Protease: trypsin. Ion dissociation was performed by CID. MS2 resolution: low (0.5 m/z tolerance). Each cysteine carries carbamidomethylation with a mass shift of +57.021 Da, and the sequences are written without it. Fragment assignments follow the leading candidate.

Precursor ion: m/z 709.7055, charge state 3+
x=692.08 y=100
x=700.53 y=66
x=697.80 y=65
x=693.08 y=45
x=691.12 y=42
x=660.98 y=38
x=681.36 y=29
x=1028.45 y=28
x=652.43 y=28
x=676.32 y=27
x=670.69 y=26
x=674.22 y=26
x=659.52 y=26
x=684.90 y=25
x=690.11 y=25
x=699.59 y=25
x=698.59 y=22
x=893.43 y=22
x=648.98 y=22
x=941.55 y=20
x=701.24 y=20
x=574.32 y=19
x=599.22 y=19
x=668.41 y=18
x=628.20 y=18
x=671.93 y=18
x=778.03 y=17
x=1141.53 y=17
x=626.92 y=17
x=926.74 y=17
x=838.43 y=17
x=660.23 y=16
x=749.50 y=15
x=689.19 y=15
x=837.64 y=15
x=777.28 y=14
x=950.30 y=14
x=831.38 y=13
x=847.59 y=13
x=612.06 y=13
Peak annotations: y5 574.32, y7 831.38, b10 941.55, b13++ 648.98, b18++ 926.74, b6 or b12++ 599.22
Match: VLTGDLVGDAQQVQELNATR
How sure: good, 90%
Molecular formula: C89H151N27O33; Backbone bonds with an ion: 4 of 19; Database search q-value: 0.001; Neutral mass: 2126.095 Da; Residues the ladder does not order: V1-A10, Q11-V13, Q14-E15, L16-A18, T19-R20